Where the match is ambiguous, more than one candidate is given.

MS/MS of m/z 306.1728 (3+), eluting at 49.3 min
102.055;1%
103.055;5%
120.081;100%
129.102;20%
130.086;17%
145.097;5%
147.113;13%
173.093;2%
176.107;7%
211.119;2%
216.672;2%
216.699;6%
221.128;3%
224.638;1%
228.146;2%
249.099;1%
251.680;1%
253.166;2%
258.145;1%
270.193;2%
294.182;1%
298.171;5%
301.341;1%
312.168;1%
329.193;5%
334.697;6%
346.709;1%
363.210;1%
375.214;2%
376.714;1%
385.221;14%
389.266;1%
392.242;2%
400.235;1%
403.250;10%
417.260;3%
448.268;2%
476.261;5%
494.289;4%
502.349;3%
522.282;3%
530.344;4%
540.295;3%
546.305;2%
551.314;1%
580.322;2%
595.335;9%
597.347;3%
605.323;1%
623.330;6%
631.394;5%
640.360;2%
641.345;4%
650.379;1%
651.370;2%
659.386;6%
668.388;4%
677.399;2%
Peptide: FTARFFK
How sure: near certain, 99%
PTMs: none
Theoretical neutral mass: 915.4967 Da
Precursor error: -0.1 ppm
Bonds covered: 6 of 6
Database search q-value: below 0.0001
Residues whose order the peaks leave open: none
Peaks accounted for:
120.08: imm(F)
129.10: y1-H2O
130.09: y1-NH3
385.22: y6(2+)
147.11: y1
595.34: a5
623.33: b5
334.70: y5(2+)
145.10: int(TA-CO)
476.26: b4
329.19: int(TAR)
668.39: y5
522.28: int(ARFF)
221.13: y3(2+)
597.35: y4
448.27: a4
375.21: int(ARF)
580.32: y4-NH3
228.15: int(AR)
173.09: int(TA)
294.18: y2
605.32: b5-H2O
312.17: b5(2+)

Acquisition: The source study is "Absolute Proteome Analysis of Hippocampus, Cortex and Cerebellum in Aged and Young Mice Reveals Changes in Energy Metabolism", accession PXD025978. This sample is of Mus musculus origin. Sample details: strain: C57BL/10J; extract: SDS lysate, MED FASP LysC and trypsin digest. The protease here was trypsin. The fragmentation method was HCD, and the measurements were made on Q Exactive HF.